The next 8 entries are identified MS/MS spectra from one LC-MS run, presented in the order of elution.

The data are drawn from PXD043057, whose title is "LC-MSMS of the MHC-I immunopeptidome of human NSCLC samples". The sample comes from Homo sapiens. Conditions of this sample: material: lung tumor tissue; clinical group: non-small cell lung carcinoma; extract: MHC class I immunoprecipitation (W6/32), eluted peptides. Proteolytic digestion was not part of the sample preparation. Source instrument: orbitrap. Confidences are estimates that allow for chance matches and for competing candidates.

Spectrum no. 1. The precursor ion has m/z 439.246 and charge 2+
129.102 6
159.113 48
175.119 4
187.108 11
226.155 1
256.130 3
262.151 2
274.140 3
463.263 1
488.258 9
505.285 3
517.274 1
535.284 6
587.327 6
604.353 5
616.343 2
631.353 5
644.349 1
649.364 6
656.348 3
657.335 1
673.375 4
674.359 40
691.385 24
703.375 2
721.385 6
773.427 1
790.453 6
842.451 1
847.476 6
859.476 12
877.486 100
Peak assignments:
mz,ion
159.113,a2
175.119,y1
187.108,b2
256.130,b3-H2O
262.151,y2
274.140,b3
488.258,y4-NH3
505.285,y4
587.327,y5-NH3
604.353,y5
616.343,b6
673.375,y6-H2O
674.359,y6-NH3
691.385,y6
703.375,b7
773.427,y7-NH3
790.453,y7
877.486,prec
Top candidate: SVSVSRSR, probability 99%
Chemical formula: C34H64N14O13
Precursor neutral mass: 876.477 Da

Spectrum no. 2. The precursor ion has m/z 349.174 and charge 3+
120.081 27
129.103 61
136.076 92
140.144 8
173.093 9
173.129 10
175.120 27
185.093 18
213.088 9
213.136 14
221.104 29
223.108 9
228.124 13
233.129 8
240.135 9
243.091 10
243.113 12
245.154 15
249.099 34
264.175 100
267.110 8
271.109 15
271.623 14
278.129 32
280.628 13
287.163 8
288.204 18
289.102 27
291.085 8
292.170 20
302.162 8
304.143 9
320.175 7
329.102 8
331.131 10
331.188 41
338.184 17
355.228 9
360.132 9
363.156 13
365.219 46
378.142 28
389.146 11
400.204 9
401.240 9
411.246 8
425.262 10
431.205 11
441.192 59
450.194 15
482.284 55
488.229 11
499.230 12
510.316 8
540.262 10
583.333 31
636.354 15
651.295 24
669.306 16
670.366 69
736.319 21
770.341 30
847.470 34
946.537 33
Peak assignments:
mz,ion
136.076,immonium Y
175.120,y1
185.093,a2
213.088,b2
213.136,y3++
233.129,y4-NH3++
288.204,y2
292.170,y5++
425.262,y3
482.284,y4
583.333,y5
670.366,y6
Top candidate: DPYSTGHLR, probability 99%
Chemical formula: C45H68N14O15
Precursor neutral mass: 1044.500 Da

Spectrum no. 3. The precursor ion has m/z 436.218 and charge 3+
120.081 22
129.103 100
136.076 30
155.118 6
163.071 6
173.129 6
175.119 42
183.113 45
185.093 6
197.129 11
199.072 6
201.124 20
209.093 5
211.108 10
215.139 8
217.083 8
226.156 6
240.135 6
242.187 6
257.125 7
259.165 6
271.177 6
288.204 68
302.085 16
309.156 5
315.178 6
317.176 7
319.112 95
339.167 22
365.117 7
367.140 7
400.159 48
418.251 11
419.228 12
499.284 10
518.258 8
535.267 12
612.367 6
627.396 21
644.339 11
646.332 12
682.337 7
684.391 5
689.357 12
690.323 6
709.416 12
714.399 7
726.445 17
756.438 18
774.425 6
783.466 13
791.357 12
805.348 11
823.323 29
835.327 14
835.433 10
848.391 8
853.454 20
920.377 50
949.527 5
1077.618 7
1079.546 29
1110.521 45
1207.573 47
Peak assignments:
mz,ion
136.076,immonium Y
175.119,y1
197.129,b2
271.177,y2-NH3
288.204,y2
315.178,int(RAS)
518.258,y4
690.323,int(PYRASD)
791.357,y7
1110.521,y9
1207.573,y10
Top candidate: VPYRASDDDLR, probability 99%
Chemical formula: C55H87N17O20
Precursor neutral mass: 1305.632 Da

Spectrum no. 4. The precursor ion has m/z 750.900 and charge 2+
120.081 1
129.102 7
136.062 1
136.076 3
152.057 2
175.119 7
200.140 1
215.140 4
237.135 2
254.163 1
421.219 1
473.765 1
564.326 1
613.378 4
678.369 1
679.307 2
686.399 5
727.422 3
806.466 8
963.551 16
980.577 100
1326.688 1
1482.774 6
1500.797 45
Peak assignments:
mz,ion
136.076,immonium Y
175.119,y1
215.140,a2
254.163,int(PR)
564.326,int(PRNPV)
613.378,y5
678.369,int(PRNPVN)
727.422,y6
963.551,y8-NH3
980.577,y8
1326.688,b11
1500.797,prec
Top candidate: EIYDPRNPVNKR, probability 90%
Chemical formula: C65H105N21O20
Precursor neutral mass: 1499.785 Da

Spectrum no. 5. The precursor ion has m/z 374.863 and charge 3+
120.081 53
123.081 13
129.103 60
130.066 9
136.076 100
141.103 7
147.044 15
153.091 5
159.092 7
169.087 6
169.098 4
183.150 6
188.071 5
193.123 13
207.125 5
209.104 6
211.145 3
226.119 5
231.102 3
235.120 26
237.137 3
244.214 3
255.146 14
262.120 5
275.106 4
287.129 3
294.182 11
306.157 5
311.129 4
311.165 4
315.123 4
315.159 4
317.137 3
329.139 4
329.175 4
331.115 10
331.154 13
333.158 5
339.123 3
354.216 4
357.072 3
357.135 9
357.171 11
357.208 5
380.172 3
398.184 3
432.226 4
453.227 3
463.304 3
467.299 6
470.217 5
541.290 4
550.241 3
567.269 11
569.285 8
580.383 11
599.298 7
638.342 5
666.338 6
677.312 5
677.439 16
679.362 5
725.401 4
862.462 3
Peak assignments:
mz,ion
120.081,immonium F
136.076,immonium Y
294.182,y2
306.157,int(PHA)
333.158,int(AFN)
380.172,b3-H2O
398.184,b3
432.226,int(AFNV)
453.227,int(PHAF)
470.217,int(HAFN)
567.269,int(PHAFN)
666.338,int(PHAFNV)
725.401,y6
862.462,y7
Top candidate: YPHAFNVKF, probability 90%
Chemical formula: C56H75N13O12
Precursor neutral mass: 1121.567 Da

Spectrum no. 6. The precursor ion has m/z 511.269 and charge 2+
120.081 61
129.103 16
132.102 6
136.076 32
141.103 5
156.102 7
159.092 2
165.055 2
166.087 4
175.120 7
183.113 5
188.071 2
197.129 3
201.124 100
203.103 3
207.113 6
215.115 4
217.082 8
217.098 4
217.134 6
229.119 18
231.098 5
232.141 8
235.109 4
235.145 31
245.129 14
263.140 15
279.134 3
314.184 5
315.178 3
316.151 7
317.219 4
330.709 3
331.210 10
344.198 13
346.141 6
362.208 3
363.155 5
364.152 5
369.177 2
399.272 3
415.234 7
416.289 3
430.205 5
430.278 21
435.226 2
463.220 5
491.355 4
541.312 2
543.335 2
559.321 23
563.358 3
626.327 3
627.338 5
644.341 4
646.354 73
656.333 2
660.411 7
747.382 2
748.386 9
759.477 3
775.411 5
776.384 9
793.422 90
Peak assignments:
mz,ion
120.081,immonium F
175.120,y1
201.124,a2
207.113,int(FS-CO)
215.115,y2-NH3
217.082,int(SE)
217.098,int(FS-H2O)
229.119,b2
232.141,y2
235.109,int(FS)
314.184,y3-NH3
316.151,int(SEV)
331.210,y3
346.141,int(FSE-H2O)
364.152,int(FSE)
430.278,y4
435.226,a4
463.220,b4
541.312,y5-H2O
559.321,y5
646.354,y6
775.411,y7-H2O
793.422,y7
Top candidate: DIFSEVVGR, probability 99%
Chemical formula: C45H72N12O15
Precursor neutral mass: 1020.523 Da
Probable co-eluting peptide: YVVPFVAKV, 2+, precursor 511.31. Ions: b2 263.140, y3 317.219, b3 362.208, y4 416.289, y5 563.358, y6 660.411, y7 759.477

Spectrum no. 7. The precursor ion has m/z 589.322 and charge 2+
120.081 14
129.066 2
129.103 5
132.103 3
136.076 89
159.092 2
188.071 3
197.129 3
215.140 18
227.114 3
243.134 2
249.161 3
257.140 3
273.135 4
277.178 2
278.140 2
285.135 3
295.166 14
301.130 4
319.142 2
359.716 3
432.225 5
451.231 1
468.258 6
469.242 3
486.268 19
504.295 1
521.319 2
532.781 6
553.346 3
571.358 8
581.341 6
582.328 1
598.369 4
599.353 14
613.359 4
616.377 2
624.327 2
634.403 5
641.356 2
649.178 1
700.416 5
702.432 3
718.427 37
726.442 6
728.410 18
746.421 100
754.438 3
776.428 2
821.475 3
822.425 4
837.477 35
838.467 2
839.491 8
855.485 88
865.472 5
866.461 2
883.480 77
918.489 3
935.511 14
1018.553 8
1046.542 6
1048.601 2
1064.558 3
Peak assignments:
mz,ion
120.081,immonium F
132.103,y1
136.076,immonium Y
215.140,a2
243.134,b2
257.140,int(FH-CO)
273.135,int(HY-CO)
285.135,int(FH)
295.166,y2
301.130,int(HY)
432.225,y3
468.258,y7++
469.242,b4-NH3
486.268,b4
504.295,int(SRIF)
571.358,a5
581.341,b5-H2O
582.328,b5-NH3
599.353,b5
718.427,a6
728.410,b6-H2O
746.421,b6
855.485,a7
865.472,b7-H2O
866.461,b7-NH3
883.480,b7
918.489,y7-NH3
935.511,y7
1018.553,a8
1046.542,b8
1048.601,y8
Top candidate: EISRIFHYI, probability 99%
Chemical formula: C56H84N14O14
Precursor neutral mass: 1176.629 Da

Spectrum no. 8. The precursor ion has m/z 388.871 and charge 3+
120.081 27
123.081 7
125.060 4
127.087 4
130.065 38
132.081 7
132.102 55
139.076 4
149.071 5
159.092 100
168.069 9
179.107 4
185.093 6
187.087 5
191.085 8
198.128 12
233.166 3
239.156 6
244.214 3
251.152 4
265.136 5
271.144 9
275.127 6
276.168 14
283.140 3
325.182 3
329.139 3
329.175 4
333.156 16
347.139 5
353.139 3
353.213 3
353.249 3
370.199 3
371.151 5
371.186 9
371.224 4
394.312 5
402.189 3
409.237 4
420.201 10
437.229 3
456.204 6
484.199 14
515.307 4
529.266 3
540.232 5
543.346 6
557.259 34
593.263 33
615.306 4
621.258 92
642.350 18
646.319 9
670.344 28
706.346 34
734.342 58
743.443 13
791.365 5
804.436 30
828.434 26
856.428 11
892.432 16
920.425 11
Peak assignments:
mz,ion
132.102,y1
159.092,immonium W
191.085,a2
283.140,b3-CH4SO
347.139,b3
420.201,b4-CH4SO
437.229,int(HLW)
456.204,a4
484.199,b4
557.259,b5-CH4SO
593.263,a5
621.258,b5
670.344,b6-CH4SO
706.346,a6
734.342,b6
856.428,b7-CH4SO
892.432,a7
920.425,b7
Top candidate: M(+15.99)AQHHLWIL, probability 98%
Chemical formula: C54H81N15O12S
Precursor neutral mass: 1163.591 Da